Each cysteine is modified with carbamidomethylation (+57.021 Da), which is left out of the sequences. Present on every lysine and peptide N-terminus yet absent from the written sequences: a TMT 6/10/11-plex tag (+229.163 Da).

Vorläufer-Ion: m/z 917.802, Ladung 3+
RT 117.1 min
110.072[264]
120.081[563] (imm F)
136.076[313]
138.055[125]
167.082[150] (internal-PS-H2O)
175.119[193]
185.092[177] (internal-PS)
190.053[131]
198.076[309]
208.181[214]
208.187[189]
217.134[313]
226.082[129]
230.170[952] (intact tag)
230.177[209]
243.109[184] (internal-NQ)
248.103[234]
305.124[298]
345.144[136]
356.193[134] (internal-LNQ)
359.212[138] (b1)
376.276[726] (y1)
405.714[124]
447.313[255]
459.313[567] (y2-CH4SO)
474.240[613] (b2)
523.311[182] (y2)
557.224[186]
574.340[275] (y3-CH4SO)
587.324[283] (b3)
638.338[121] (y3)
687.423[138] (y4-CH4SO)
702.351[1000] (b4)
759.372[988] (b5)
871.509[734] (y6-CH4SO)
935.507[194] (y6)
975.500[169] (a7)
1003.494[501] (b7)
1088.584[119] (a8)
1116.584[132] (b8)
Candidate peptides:
  EDLN[Deamidated]GPFLNQLETDPSLDM[Oxidation]K (prob. 0.99)
Formula: C114[13C]8H193N25[15N]2O42S | Monoisotopic mass: 2750.3726 Da | Intensity explained: 71% | Bonds covered: 11 of 19 | From protein: Serine/arginine repetitive matrix protein 2 (SRRM2, Q9UQ35) | Residues: 1353-1372 | Species: Homo sapiens | Measured neutral mass: 2750.384 Da | Order not fixed by the main ion series: P6-F7, N9-D14, P15-L17

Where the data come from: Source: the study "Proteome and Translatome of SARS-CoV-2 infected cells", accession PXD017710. The biological material was derived from Homo sapiens. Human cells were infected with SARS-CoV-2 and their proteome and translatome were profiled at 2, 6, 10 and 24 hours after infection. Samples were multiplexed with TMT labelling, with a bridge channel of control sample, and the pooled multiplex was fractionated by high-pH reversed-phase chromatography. Conditions of this sample: run type: fraction series; material: cells; fraction: 3. Protein cleavage by trypsin. Instrument = Q Exactive HF; fragmentation = HCD.